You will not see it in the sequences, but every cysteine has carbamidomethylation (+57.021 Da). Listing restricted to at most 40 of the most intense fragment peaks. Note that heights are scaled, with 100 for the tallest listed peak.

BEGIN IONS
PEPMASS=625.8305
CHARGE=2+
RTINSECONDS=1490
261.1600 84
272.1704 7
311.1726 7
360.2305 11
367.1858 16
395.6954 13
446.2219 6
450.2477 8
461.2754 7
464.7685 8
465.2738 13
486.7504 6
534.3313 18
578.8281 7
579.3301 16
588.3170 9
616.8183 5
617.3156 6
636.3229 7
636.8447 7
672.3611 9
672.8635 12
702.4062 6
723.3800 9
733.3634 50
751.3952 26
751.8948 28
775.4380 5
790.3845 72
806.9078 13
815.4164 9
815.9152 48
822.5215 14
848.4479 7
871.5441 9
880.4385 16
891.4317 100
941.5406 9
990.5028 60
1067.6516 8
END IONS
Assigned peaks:
891.4317 → y8
261.1600 → b2
790.3845 → y7
990.5028 → y9
733.3634 → y6
367.1858 → y6^2
395.6954 → y7^2
360.2305 → b3
450.2477 → y3
461.2754 → b4
446.2219 → y8^2
486.7504 → y9-H2O^2
617.3156 → prec-NH3^2
616.8183 → prec-H2O^2
Interpretation: LFVTGPGEQFR
Match confidence: firm, 99%
PTMs: none; Monoisotopic mass: 1249.6455 Da; Precursor mass error: +0.7 ppm; Matched intensity: 58%; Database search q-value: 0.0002; Organism: Myxococcus xanthus; Termini: one end was not made by the enzyme; Order not fixed by the main ion series: L1-F2, P6-E8, Q9-R11

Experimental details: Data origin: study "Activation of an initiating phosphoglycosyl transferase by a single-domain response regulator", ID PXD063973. Taxon: Myxococcus xanthus DK 1622. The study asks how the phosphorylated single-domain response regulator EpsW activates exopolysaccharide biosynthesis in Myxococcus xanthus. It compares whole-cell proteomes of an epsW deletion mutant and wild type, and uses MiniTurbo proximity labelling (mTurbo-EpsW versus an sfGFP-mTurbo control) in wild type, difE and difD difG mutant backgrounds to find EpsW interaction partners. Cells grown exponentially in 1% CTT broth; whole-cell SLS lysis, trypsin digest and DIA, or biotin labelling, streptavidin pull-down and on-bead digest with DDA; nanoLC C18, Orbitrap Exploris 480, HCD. Recorded for this sample: strain: DK1622 background; material: cells. The enzyme used for digestion was trypsin. Acquisition: HCD on Orbitrap Exploris 480.